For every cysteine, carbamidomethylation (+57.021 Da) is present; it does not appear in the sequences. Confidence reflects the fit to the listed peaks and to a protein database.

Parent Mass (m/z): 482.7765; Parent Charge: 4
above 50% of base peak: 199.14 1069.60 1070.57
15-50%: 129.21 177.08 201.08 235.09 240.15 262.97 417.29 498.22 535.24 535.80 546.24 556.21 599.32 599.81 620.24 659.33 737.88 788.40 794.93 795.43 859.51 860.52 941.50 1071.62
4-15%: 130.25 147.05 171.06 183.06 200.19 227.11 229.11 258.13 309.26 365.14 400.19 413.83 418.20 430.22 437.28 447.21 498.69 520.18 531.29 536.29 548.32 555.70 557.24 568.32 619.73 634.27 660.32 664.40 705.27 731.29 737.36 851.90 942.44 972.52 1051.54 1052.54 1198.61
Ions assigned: nothing assigned
Top candidate: no confident match
Neutral mass: 1927.077 Da

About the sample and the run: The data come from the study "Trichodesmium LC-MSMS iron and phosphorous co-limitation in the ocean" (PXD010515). This sample is of Trichodesmium erythraeum IMS101 origin. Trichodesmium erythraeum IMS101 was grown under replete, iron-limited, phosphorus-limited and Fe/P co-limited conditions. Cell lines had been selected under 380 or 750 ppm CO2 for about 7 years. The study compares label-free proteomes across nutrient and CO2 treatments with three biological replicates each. Sample conditions: strain: IMS101. The proteins had been digested by trypsin. The peptides were measured on Orbitrap Fusion. Expect fragment mass errors of up to 0.5 m/z.